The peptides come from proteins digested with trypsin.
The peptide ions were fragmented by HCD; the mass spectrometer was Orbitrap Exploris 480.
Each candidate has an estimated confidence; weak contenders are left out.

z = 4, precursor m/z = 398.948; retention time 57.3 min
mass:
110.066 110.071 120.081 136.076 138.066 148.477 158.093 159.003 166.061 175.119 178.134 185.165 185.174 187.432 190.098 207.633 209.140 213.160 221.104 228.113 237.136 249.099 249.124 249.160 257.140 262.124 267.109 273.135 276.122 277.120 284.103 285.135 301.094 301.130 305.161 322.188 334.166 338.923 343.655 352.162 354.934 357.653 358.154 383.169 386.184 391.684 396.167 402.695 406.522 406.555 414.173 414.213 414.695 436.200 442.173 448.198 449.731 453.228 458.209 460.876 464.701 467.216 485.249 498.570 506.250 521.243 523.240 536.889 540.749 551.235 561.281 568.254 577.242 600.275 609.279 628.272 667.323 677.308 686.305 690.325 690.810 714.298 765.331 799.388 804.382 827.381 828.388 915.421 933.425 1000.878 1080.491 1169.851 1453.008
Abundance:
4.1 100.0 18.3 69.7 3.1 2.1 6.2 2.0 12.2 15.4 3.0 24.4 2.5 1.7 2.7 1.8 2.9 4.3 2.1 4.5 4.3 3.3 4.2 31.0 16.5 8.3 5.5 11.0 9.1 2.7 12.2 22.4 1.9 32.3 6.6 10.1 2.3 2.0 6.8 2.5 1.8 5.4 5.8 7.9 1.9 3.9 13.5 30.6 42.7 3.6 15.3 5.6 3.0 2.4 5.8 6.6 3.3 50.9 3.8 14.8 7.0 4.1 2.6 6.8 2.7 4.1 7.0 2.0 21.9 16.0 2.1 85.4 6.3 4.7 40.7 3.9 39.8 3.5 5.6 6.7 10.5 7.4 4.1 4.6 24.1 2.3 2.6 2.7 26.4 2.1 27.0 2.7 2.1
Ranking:
* VLYHFEHVDMFR (prob. 0.99)
Modified residues: none
Chemical formula: C75H105N19O18S
Theoretical neutral mass: 1591.7606 Da
Matched intensity: 77%
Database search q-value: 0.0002
Precursor neutral mass: 1591.763 Da
Annotated peaks:
ion	m/z
H immonium	110.071
F immonium	120.081
Y immonium	136.076
y1-NH3	158.093
y1	175.119
a2	185.165
internal HV-CO	209.140
b2	213.160
internal HV	237.136
internal EH-H2O	249.099
internal FE-CO	249.124
internal HF-CO	257.140
internal EH	267.109
internal YH-CO	273.135
internal FE	277.120
internal HF	285.135
internal YH	301.130
y2-NH3	305.161
y2	322.188
y5^2+	334.166
internal HVD	352.162
y6^2+	402.695
y9^3+	406.522
internal LYH	414.213
y3-NH3	436.200
internal YHF	448.198
y3	453.228
y7-H2O^2+	458.209
y10^3+	460.876
y7^2+	467.216
y11^3+	498.570
y8^2+	540.749
internal HFEH	551.235
internal LYHF	561.281
y4	568.254
internal YHFE	577.242
y9-H2O^2+	600.275
y9^2+	609.279
y5	667.323
y10^2+	690.810
y6	804.382
y7-H2O	915.421
y7	933.425
y8	1080.491